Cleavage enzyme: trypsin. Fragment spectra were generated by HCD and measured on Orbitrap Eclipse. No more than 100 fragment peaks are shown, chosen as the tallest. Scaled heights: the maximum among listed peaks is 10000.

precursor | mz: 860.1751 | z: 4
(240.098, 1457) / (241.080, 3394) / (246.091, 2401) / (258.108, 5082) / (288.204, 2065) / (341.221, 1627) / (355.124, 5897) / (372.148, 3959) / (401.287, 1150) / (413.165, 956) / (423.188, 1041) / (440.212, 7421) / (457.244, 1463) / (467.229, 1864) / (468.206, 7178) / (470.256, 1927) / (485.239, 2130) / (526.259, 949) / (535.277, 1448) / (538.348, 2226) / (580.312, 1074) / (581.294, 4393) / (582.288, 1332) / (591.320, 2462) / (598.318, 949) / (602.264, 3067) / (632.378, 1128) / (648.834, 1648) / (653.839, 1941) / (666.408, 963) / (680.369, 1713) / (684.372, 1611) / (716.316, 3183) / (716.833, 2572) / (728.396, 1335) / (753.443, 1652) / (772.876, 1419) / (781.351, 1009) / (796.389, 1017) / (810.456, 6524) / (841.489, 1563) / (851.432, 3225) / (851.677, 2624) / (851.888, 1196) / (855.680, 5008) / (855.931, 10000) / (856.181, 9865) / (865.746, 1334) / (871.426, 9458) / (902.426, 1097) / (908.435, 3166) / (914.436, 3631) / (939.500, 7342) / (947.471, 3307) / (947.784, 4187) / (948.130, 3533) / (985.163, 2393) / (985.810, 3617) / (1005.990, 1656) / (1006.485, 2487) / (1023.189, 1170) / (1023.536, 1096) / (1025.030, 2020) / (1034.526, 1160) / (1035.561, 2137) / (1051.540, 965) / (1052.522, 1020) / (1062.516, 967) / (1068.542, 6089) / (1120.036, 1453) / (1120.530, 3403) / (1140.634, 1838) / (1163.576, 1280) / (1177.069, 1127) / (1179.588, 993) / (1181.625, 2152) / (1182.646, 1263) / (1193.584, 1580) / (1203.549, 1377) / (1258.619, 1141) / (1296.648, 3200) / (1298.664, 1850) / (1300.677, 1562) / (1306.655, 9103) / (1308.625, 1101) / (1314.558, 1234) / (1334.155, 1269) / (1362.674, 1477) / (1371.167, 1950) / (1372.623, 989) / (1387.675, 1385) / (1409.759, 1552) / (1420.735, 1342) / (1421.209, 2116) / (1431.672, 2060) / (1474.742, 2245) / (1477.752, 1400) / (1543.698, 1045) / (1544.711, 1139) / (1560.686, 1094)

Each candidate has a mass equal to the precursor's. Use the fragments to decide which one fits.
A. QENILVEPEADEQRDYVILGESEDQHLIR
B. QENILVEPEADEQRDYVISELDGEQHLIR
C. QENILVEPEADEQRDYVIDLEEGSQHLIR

The answer is QENILVEPEADEQRDYVIDLEEGSQHLIR, option C.

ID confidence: 99%
Annotation:
- b2-H2O+, 240.098
- b2-NH3+, 241.080
- b2+, 258.108
- y2+, 288.204
- int(NIL), 341.221
- b3-NH3+, 355.124
- b3+, 372.148
- y3+, 401.287
- int(PEAD), 413.165
- a4+, 457.244
- b4-H2O+, 467.229
- b4-NH3+, 468.206
- y8++, 470.256
- b4+, 485.239
- y9-NH3++, 526.259
- y4+, 538.348
- b5-H2O+, 580.312
- b5-NH3+, 581.294
- y10++, 591.320
- b5+, 598.318
- y11++, 648.834
- y5+, 666.408
- b6-NH3+, 680.369
- y6+, 753.443
- y7+, 810.456
- precursor-H2O++++, 855.680
- precursor-NH3++++, 855.931
- precursor-NH3++++ iso1, 856.181
- y22+++, 871.426
- y23+++, 914.436
- y8+, 939.500
- y24+++, 947.471
- y25+++, 985.163
- b17-H2O++, 1005.990
- b17-NH3++, 1006.485
- b9-H2O+, 1034.526
- b9+, 1052.522
- b18-H2O++, 1062.516
- y9+, 1068.542
- b19-H2O++, 1120.036
- b19-NH3++, 1120.530
- b20-NH3++, 1177.069
- y10+, 1181.625
- y20++, 1193.584
- y11+, 1296.648
- y22++, 1306.655
- y23++, 1371.167
- y12+, 1409.759